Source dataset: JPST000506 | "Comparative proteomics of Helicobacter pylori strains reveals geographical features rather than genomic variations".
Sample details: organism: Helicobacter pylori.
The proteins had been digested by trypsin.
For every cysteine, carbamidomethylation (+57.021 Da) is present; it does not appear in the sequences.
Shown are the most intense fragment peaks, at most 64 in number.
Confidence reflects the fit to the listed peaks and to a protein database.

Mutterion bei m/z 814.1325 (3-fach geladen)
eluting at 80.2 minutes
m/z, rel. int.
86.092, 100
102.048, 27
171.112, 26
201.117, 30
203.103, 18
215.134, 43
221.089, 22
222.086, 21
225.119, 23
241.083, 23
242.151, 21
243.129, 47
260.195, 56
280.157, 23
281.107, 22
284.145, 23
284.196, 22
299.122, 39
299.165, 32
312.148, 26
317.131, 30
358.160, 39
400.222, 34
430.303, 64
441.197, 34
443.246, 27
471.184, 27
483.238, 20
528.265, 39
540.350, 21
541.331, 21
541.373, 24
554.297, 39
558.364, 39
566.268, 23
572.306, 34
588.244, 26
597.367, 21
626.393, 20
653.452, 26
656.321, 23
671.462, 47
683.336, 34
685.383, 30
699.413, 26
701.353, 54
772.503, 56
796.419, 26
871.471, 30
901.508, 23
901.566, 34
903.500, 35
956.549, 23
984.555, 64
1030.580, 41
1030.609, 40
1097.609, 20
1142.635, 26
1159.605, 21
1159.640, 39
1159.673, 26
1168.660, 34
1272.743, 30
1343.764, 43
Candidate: LEDITEILGLAIEEETIQGILK
How sure: 90%
Other candidates: none in contention
Modifications: none; Elemental formula: C109H186N24O38; Calculated mass: 2439.3360 Da; Intensity explained: 31%; Bonds covered: 10 of 21; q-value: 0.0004; Protein match: Phenylalanine--tRNA ligase beta subunit (pheT, A0A7K1P1N4); Residues: 384-405; Organism: Helicobacter pylori; Stretches of unproven order: L1-E2, I4-L10, T16-I17, G19-I20, L21-K22
Marked peaks: b(2)-H2O 225.119; internal-GLA 242.151; b(2) 243.129; y(2) 260.195; internal-ILG 284.196; b(3) 358.160; internal-TIQG 400.222; y(4) 430.303; y(5)-NH3 541.331; y(5) 558.364; b(6)-H2O 683.336; y(7) 772.503; b(7)-H2O 796.419; y(9) 1030.580; b(10) 1097.609; y(10) 1159.605; b(11) 1168.660; y(12) 1343.764